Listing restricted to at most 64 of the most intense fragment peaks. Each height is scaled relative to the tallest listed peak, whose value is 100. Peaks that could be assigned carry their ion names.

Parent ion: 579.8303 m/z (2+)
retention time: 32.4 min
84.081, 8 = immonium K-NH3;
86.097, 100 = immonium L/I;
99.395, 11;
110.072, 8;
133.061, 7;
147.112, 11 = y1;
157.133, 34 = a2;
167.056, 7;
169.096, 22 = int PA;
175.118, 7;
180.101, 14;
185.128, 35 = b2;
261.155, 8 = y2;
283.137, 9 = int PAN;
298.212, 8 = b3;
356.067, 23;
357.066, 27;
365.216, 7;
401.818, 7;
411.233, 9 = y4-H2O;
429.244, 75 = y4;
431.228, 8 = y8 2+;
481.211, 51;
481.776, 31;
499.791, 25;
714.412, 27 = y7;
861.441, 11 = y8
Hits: {"ALIM(ox)TALPANK": 0.99}
Modifications: oxidation on M4; Theoretical neutral mass: 1157.6478 Da; Precursor error: -1.5 ppm; Matched intensity: 62%; Cleavages seen: 6 of 10

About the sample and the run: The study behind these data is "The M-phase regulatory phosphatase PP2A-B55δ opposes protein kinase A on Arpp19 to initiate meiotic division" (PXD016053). The sample material stems from Xenopus laevis. For digestion, trypsin was used. Instrument of acquisition: Q Exactive Plus.